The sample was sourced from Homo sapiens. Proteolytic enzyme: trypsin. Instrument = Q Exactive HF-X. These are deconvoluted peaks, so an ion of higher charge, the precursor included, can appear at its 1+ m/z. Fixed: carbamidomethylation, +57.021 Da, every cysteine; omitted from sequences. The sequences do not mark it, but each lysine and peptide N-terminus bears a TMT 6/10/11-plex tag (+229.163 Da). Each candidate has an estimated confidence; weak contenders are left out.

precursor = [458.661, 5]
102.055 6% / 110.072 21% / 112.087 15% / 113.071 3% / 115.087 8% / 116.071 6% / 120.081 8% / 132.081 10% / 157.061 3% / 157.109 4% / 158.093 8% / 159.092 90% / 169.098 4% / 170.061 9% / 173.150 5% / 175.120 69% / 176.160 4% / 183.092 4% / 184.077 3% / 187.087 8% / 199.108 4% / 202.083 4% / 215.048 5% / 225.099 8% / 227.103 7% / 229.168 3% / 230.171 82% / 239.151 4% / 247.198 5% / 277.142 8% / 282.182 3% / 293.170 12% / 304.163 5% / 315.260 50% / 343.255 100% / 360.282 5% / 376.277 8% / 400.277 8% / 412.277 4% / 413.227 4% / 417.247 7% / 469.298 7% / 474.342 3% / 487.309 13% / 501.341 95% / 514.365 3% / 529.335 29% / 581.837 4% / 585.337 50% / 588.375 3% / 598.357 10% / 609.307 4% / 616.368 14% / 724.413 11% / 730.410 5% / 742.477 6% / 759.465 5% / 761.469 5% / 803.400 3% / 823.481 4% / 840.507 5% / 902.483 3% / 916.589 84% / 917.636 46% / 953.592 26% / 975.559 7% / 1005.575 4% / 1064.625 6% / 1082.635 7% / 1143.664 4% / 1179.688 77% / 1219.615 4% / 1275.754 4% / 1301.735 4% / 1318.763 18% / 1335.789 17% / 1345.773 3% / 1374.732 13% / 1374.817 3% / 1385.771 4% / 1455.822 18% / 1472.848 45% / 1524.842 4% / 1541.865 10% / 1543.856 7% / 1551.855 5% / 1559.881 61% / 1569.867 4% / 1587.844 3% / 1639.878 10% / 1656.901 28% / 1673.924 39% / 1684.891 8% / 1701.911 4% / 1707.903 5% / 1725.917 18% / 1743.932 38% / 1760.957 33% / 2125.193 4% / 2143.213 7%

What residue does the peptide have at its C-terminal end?
Residue: arginine (R).

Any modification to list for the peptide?
No.

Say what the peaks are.
175.120: y1 +R
304.163: y2 +E
417.247: y3 +L
585.337: y5 +PA
293.170: y5++
840.507: y7 +VR
953.592: y8 +L
1082.635: y9 +E
1179.688: y10 +P
1335.789: y11 +R
1472.848: y12 +H
1559.881: y13 +S
1673.924: y14 +N
1760.957: y15 +S
343.255: b1 +L
529.335: b2 +W
616.368: b3 +S
730.410: b4 +N
157.109: y1-H2O
158.093: y1-NH3
724.413: y6-NH3
823.481: y7-NH3
1064.625: y9-H2O
581.837: y10-NH3++
1318.763: y11-NH3
1455.822: y12-NH3
1541.865: y13-H2O
1656.901: y14-NH3
1743.932: y15-NH3
598.357: b3-H2O
315.260: a1
501.341: a2
588.375: a3
169.098: int(PA)
199.108: int(PE-CO)
202.083: int(SN)
225.099: int(SH)
227.103: int(PE)
282.182: int(PAL)
102.055: imm E
110.072: imm H
112.087: imm R-NH3
159.092: imm W
230.171: whole tag

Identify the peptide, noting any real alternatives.
LWSNSHRPELVRPALER (very high)